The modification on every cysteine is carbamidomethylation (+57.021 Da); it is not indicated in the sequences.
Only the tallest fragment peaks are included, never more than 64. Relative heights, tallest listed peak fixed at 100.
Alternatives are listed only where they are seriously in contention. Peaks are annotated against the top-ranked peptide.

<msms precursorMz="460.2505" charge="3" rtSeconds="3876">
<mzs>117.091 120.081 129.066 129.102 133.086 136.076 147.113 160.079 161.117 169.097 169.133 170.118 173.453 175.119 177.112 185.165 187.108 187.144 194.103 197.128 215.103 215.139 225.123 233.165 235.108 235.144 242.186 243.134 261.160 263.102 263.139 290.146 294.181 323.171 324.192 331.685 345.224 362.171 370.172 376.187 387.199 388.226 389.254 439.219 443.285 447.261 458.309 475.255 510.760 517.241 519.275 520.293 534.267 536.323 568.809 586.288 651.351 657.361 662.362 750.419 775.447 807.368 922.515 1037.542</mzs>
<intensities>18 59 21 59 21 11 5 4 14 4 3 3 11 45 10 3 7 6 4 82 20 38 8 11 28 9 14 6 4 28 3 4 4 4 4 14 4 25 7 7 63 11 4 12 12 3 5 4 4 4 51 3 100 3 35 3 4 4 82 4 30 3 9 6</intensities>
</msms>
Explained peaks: y1 +R 175.119, y2 +D 290.146, y3 +P 387.199, y3^2 194.103, y4 +F 534.267, y5 +K 662.362, y5^2 331.685, y6 +L 775.447, y6^2 388.226, y7 +F 922.515, y8 +D 1037.542, y8^2 519.275, y9^2 +V 568.809, b2 +EI 243.134, y3-NH3 370.172, y4-NH3 517.241, y5-NH3^2 323.171, y8-NH3^2 510.760, b2-H2O 225.123, b3-H2O 324.192, b4-H2O 439.219, b5-H2O 586.288, a2 215.139, int VD-CO 187.108, int VD 215.103, int FL-CO 233.165, int DF-CO 235.108, int LK 242.186, int FL 261.160, int DF 263.102, int VDF 362.171, int DFL 376.187, int FLK 389.254, int IVDF 475.255, int FLKF 536.323, imm. F 120.081
Suggested sequence: EIVDFLKFPDR, high, 99%
Modified residues: none
Calculated monoisotopic mass: 1377.7293 Da
Explained intensity: 69%
Backbone bonds with an ion: 9 of 10
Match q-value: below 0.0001
Protein: ATP-dependent zinc metalloprotease FtsH (ftsH, A0AA86DYV8)
Location: 197-207
Order taken from the database: E1-I2

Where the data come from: The study's record names Sulfurospirillum multivorans and Sulfurospirillum cavolei NBRC 109482. Recorded for this sample: material: cells; extract: crude extract, short SDS gel cleanup. Protease for the digest: trypsin. Peptides were fragmented with HCD and the spectra were recorded on Orbitrap Fusion.